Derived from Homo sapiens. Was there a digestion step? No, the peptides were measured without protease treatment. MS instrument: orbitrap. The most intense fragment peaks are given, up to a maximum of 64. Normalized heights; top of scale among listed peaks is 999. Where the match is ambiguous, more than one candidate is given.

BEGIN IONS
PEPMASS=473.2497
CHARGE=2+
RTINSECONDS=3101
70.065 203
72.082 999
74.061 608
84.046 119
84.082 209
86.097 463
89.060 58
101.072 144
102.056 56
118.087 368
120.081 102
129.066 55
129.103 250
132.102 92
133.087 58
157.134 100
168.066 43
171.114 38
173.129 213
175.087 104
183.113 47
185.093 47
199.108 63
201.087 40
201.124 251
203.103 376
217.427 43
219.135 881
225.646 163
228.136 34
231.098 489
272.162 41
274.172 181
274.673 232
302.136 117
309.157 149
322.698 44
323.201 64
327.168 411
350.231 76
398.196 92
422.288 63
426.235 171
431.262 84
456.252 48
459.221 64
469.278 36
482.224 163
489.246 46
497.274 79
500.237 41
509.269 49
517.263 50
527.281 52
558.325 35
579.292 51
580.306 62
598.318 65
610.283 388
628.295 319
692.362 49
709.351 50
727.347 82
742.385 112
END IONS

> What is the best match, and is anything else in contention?
TEAPTQVTV (prob. 0.99)

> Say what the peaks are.
mz,ion
70.065,immonium P
72.082,immonium V
74.061,a1
84.046,immonium E-H2O
101.072,immonium Q
102.056,immonium E
118.087,y1
171.114,int(PT-CO)
199.108,int(PT)
201.087,int(EA)
201.124,y2-H2O
203.103,a2
219.135,y2
228.136,int(QV)
231.098,b2
302.136,b3
309.157,int(PTQ-H2O)
327.168,int(PTQ)
426.235,int(PTQV)
482.224,b5-H2O
500.237,b5
527.281,int(PTQVT)
610.283,b6-H2O
628.295,b6
709.351,b7-H2O

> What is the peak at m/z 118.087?
That's y1 at m/z 118.087, in other words the last residue (V), charge 1+.

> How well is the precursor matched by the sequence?
Expected m/z 473.2480; deviation +3.6 ppm.

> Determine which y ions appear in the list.
y1 and y2.

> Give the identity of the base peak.
m/z 72.082 = immonium V; the immonium ion of valine.